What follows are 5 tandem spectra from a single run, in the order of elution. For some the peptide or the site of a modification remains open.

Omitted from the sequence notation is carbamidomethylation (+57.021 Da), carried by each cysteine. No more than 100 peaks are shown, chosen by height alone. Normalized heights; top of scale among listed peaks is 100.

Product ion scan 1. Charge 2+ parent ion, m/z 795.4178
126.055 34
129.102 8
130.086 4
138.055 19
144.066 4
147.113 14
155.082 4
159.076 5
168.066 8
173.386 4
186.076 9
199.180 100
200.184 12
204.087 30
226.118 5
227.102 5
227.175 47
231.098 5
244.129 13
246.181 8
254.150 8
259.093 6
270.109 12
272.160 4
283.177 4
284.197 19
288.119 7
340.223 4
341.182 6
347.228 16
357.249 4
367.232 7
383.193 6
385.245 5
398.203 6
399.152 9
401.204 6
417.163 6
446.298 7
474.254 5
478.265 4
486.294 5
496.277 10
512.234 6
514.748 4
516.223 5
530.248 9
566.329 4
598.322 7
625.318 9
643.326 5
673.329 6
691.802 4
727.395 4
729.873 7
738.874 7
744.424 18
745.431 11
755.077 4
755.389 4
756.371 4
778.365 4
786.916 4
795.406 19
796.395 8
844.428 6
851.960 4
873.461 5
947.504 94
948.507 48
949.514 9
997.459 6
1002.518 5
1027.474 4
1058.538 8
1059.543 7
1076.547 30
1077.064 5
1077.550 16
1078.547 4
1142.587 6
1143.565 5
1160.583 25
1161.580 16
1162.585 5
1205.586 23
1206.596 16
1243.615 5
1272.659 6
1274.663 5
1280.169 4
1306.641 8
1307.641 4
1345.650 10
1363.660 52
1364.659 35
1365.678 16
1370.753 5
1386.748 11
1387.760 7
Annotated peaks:
129.102,y1-H2O
130.086,y1-NH3
147.113,y1
159.076,int(GT)
199.180,a2
200.184,a2 13C
227.102,int(EP)
227.175,b2
231.098,int(TE)
246.181,y2
254.150,int(LGT-H2O)
259.093,int(EE)
270.109,int(GTE-H2O)
272.160,int(LGT)
284.197,b3
288.119,int(GTE)
347.228,y3
357.249,a4
367.232,b4-H2O
385.245,b4
401.204,int(LGTE)
417.163,int(GTEE)
446.298,y4
474.254,y7^2
496.277,b5-H2O
625.318,b6-H2O
643.326,b6
673.329,y11-H2O^2
729.873,y12-H2O^2
738.874,y12^2
947.504,y7
948.507,y7 13C
949.514,y7 13C2
1058.538,y8-H2O
1059.543,y8-H2O 13C
1076.547,y8
1077.550,y8 13C
1078.547,y8 13C2
1205.586,y9
1206.596,y9 13C
1243.615,b10
1306.641,y10
1307.641,y10 13C
1345.650,y11-H2O
1363.660,y11
1364.659,y11 13C
Best hit: ILGTEEPSN[+203.0794]VTVK
P(correct): 70%
Not ruled out: ILGTEEPS[+203.0794]NVTVK 20%
These differ only in where the modification sits.

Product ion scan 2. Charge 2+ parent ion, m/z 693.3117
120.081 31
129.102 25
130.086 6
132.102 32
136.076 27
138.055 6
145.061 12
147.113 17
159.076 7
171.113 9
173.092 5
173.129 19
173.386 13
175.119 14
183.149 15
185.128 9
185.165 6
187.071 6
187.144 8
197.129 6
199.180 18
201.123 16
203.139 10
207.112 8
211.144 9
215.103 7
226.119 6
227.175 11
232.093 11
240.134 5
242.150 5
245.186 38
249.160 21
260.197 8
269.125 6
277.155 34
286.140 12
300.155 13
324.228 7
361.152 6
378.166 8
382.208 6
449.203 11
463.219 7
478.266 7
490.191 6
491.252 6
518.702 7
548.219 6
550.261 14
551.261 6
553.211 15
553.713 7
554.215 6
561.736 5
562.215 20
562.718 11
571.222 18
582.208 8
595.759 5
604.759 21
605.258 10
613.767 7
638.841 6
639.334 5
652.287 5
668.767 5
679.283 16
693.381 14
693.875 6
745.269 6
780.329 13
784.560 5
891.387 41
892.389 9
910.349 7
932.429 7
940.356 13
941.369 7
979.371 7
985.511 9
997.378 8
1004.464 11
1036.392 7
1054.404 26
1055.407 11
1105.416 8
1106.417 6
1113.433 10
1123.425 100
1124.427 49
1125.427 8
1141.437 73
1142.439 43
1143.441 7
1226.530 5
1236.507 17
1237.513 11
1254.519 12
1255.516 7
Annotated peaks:
120.081,imm(F)
132.102,y1
136.076,imm(Y)
145.061,b2
173.129,int(SL-CO)
201.123,int(SL)
227.175,y2-H2O
232.093,b3
245.186,y2
361.152,b4-H2O
490.191,b9-H2O^2
518.702,b10-H2O^2
562.215,b11-H2O^2
562.718,b11-H2O^2 13C
571.222,b11^2
679.283,b6
780.329,b7
940.356,b8
979.371,b9-H2O
997.378,b9
1036.392,b10-H2O
1054.404,b10
1055.407,b10 13C
1123.425,b11-H2O
1124.427,b11-H2O 13C
1125.427,b11-H2O 13C2
1141.437,b11
1142.439,b11 13C
1143.441,b11 13C2
1226.530,a12
1236.507,b12-H2O
1237.513,b12-H2O 13C
1254.519,b12
1255.516,b12 13C
Best hit: SGSFYHTCGGSLI
P(correct): 99%
Error: +0.5 ppm
Explained intensity: 52%
Peptide ends: one end was not made by the enzyme
Order not shown by the fragments: S1-G2, F4-H6

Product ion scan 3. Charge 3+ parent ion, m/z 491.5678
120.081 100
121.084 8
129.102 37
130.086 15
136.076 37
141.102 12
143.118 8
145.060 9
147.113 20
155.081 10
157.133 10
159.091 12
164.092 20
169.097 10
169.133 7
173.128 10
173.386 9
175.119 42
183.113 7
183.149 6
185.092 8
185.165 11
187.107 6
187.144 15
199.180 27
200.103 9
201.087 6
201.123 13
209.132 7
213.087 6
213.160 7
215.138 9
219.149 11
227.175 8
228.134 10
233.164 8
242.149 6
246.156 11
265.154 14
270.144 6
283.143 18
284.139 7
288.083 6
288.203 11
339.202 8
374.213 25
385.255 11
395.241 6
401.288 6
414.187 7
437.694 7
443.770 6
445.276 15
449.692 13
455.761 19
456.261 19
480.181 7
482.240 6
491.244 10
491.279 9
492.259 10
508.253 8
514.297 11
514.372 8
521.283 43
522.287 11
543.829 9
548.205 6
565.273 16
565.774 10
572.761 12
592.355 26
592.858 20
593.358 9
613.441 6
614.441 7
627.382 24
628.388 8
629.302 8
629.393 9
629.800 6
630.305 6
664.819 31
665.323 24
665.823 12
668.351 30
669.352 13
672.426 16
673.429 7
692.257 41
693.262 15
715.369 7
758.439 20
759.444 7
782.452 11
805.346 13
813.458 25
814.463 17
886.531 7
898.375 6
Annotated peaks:
120.081,imm(F)
121.084,imm(F) 13C
145.060,b2
175.119,y1
246.156,y2
374.213,y3
508.253,y8^2
521.283,y4
522.287,y4 13C
565.273,y9^2
565.774,y9^2 13C
629.302,y10^2
629.800,y10^2 13C
630.305,y10^2 13C2
664.819,y11^2
665.323,y11^2 13C
665.823,y11^2 13C2
668.351,y5
669.352,y5 13C
692.257,b7
693.262,b7 13C
805.346,b8
Best hit: GSAQNPDIFFQAR plus a sodium ion in place of a proton (+21.982 Da), site not determined
P(correct): 90%

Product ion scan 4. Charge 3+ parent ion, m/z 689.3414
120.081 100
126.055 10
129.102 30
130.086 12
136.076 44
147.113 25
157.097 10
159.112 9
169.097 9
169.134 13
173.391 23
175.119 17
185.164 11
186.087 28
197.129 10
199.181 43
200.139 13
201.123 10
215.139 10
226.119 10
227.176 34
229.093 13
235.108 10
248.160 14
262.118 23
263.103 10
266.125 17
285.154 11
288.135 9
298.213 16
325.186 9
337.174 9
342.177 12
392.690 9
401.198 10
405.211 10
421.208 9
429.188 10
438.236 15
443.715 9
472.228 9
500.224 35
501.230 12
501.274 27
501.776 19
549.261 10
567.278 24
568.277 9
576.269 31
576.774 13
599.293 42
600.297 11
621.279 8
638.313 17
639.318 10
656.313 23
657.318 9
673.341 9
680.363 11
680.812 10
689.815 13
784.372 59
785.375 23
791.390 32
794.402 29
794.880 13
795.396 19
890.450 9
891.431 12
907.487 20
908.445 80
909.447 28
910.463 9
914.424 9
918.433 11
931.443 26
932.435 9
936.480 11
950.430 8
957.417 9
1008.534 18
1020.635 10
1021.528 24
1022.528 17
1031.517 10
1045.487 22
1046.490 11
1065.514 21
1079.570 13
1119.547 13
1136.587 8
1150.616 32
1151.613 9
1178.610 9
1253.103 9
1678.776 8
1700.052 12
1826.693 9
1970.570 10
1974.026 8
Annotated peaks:
120.081,imm(F)
129.102,y1-H2O
130.086,y1-NH3
136.076,imm(Y)
147.113,y1
157.097,int(VG)
186.087,int(GQ)
229.093,int(NN)
235.108,int(YA)
248.160,y2
262.118,int(FN)
266.125,b3
285.154,int(VGQ)
342.177,int(NIN)
392.690,b8^2
421.208,y3-NH3
429.188,b4
438.236,y3
472.228,a5
500.224,b5
501.230,b5 13C
549.261,y4-H2O
567.278,y4
568.277,y4 13C
599.293,b6
600.297,b6 13C
656.313,b7
657.318,b7 13C
680.363,y5
784.372,b8
785.375,b8 13C
794.402,y6
908.445,y7
909.447,y7 13C
931.443,b9
1021.528,y8
1022.528,y8 13C
1045.487,b10
1046.490,b10 13C
Best hit: AGHYAVGQFNINNLEW[+3.9949]TK
P(correct): 90%
Error: +0.3 ppm
Explained intensity: 52%
Order not shown by the fragments: A1-H3

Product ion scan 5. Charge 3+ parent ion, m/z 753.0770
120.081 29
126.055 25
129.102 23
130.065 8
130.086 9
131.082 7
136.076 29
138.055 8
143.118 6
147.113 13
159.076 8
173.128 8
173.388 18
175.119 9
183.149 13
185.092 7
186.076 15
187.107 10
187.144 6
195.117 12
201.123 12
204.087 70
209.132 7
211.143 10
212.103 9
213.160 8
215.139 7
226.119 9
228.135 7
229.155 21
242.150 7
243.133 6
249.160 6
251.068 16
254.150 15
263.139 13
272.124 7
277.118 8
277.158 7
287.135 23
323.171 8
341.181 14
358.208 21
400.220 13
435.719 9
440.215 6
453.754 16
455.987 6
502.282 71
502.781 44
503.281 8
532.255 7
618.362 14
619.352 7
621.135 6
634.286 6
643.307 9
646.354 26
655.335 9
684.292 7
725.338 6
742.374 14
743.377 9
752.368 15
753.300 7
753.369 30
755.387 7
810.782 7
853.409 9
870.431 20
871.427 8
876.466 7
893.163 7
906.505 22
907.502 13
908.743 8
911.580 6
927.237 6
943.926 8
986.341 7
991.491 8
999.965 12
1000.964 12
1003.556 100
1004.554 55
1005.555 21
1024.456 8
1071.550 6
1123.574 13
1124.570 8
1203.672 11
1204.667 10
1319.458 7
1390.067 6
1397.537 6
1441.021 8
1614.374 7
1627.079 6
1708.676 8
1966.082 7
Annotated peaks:
129.102,y1-H2O
130.086,y1-NH3
131.082,y2^2
147.113,y1
159.076,b2
226.119,int(PAG)
287.135,b3
323.171,int(PPAG)
341.181,y3-NH3
358.208,y3
400.220,b4
440.215,b5-NH3
453.754,y9^2
502.282,y10^2
502.781,y10^2 13C
503.281,y10^2 13C2
643.307,b7
742.374,b8
743.377,b8 13C
853.409,b9-NH3
870.431,b9
871.427,b9 13C
906.505,y9
907.502,y9 13C
1003.556,y10
1004.554,y10 13C
1005.555,y10 13C2
1123.574,b12-H2O
1124.570,b12-H2O 13C
1203.672,y12
1204.667,y12 13C
Best hit: SAQLGDAVQLASLPPAGD[-18.0106]ILPNK
P(correct): 80%
Not ruled out: anything else 20%

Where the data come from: Label-free metaproteomics of stool microbes from healthy volunteers and ulcerative colitis patients, run in parallel with 16S rRNA sequencing, to find proteins differing between the groups. A subset of samples was also enriched with a biotinylated fluorophosphonate probe to profile active serine hydrolases. Conditions of this sample: organism: human gut microbiota; material: fecal microbes (stool). Digestion of the proteins employed trypsin. Spectra were recorded on Orbitrap Fusion using HCD fragmentation.